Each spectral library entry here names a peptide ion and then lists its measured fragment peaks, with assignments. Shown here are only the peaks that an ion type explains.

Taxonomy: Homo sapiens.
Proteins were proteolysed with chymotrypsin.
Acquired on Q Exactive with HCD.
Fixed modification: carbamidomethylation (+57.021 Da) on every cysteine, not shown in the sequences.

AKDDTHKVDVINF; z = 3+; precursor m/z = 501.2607
120.081	100	imm(F)
166.086	53	y1
183.113	4	b2-NH3
200.139	11	b2
263.102	13	y2-NH3
280.129	13	y2
430.194	10	b4
505.749	17	b9 2+
546.279	6	b10-H2O 2+
555.283	28	b10 2+
611.824	11	b11 2+
668.300	4	b6
1010.497	4	b9
Estimated probability: 0.99

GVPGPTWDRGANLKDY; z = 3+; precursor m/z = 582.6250
129.102	100	a2
136.076	17	imm(Y)
157.097	15	b2
159.091	6	imm(W)
182.081	13	y1
297.108	15	y2
425.202	10	y3
530.595	72	y14 3+
619.303	8	y10 2+
669.827	10	y11 2+
718.352	31	y12 2+
737.856	6	y13-H2O 2+
738.355	7	y13-NH3 2+
746.861	54	y13 2+
795.389	27	y14 2+
Estimated probability: 0.99